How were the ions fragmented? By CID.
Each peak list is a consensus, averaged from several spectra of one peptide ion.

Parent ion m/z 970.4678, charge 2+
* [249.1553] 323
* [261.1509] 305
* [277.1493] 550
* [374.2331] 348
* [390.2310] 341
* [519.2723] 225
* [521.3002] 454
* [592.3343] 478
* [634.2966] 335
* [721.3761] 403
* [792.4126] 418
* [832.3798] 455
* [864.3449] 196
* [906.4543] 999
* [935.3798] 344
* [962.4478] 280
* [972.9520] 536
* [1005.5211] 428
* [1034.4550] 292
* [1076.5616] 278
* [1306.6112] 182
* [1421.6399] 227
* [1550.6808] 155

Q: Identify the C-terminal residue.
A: Lysine, i.e. K.

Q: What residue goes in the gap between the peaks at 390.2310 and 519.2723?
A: Observed 129.0413, residue mass 129.0426, matched to glutamate (E).

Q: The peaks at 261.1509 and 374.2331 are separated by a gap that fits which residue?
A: Spacing 113.0822 -> leucine or isoleucine (L/I), residue mass 113.0841.

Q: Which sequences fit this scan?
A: LYLEDDDAVNAEAFINK [0.99]

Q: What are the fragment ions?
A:
249.1553: a2
261.1509: y2
277.1493: b2
374.2331: y3
390.2310: b3
519.2723: b4
521.3002: y4
592.3343: y5
634.2966: b5
721.3761: y6
792.4126: y7
832.3798: y15++
864.3449: b7
906.4543: y8
935.3798: b8
1005.5211: y9
1034.4550: b9
1076.5616: y10
1306.6112: y12
1421.6399: y13
1550.6808: y14

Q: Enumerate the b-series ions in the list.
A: b2, b3, b4, b5, b7, b8 and b9.

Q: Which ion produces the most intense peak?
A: For m/z 906.4543, the assignment is y8: the last 8 residues (NAEAFINK), charge 1+.